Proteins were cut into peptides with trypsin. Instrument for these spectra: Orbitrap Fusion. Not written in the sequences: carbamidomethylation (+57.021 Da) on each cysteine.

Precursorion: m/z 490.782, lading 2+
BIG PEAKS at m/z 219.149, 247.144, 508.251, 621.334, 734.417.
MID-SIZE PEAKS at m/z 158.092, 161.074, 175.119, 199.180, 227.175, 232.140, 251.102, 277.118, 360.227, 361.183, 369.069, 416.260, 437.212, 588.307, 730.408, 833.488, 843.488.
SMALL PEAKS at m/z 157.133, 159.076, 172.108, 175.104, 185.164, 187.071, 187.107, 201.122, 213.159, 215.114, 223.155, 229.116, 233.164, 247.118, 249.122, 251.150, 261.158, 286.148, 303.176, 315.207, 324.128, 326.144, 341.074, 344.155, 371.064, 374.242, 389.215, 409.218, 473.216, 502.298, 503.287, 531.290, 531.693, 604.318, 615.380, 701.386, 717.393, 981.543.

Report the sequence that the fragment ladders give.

Precursor at m/z 490.782 and 2+, hence neutral mass 979.549 Da.

Reading the y ions from the C-terminus, with water plus a proton (19.018) as the start:
y1 175.119: +156.101 = R
y2 232.140: +57.021 = G
y3 361.183: +129.043 = E
y4 508.251: +147.068 = F
y5 621.334: +113.083 = L/I
y6 734.417: +113.083 = L/I
y7 833.488: +99.071 = V
Step from the last y ion to MH+: 147.07 = F

From the N-terminus, the b series, with one proton (1.007) as its origin:
b2 247.144: +246.137 = a gap that may be F + V (this step gives no order)
b3 360.227: +113.083 = L/I

matched_peptide = FVLLFEGR; calculated_mass = 979.549 Da. The masses do not tell L from I, so that choice is not read from the ladders.

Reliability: firm
Ion assignments:
mz,ion
175.119,y1+
232.140,y2+
361.183,y3+
508.251,y4+
621.334,y5+
734.417,y6+
833.488,y7+
247.144,b2+
360.227,b3+
158.092,y1-NH3+
215.114,y2-NH3+
344.155,y3-NH3+
717.393,y6-NH3+
219.149,a2+
159.076,internal-EG-CO
185.164,internal-VL-CO
187.071,internal-EG
199.180,internal-LL-CO
213.159,internal-VL
227.175,internal-LL
233.164,internal-LF-CO
249.122,internal-FE-CO
261.158,internal-LF
277.118,internal-FE
374.242,internal-LLF
503.287,internal-LLFE
Looks chimeric with: GMGELHLDILVDR, charge 3, m/z 489.93; its peaks: y3+ 389.215, y4+ 502.298, y5+ 615.380, y6+ 730.408, y7+ 843.488